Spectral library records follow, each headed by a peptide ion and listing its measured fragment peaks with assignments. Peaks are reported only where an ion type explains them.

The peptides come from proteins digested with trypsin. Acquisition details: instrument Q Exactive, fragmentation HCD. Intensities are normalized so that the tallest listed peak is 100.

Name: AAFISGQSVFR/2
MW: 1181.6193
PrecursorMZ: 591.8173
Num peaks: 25
86.0971 18 immonium L/I
115.0869 7 a2
120.0810 82 immonium F
143.0816 9 b2
175.1189 5 y1
201.1227 3 int IS
219.1120 3 int AF
233.1646 26 int FI-CO
261.1595 6 int FI
290.1496 41 b3
305.1589 1 y2-NH3
322.1855 3 y2
375.2377 6 a4
403.2324 3 b4
490.2640 2 b5
508.2856 6 y4
636.3515 4 y5
693.3665 29 y6
762.3874 3 b8
763.3704 3 y7-NH3
780.3988 100 y7
875.4720 2 y8-H2O
893.4819 29 y8
1040.5597 8 y9
1041.5455 3 y9 isotope
Probability correct: 99%

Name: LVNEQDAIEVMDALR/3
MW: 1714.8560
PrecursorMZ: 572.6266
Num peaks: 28
158.0921 3 y1-NH3
175.1187 35 y1
185.1646 23 a2
213.1591 10 b2
215.1384 14 int IE-CO
243.1337 15 int IE
244.0916 14 int NE
247.0752 4 int MD
300.1543 11 int DAI
315.1288 5 int QDA
327.2031 3 b3
352.6910 4 y6++
372.1497 5 int NEQ
456.2437 4 b4
487.1795 16 int NEQD
699.3302 28 b6
704.3750 85 y6
742.3674 3 a7
752.3554 5 y13++
753.3425 23 b7-NH3
770.3669 37 b7
815.4103 20 y7-H2O
816.4008 8 y7-NH3
833.4182 100 y7
866.4293 4 b8-NH3
883.4463 11 b8
946.4990 16 y8
1012.5016 9 b9
Probability correct: 99%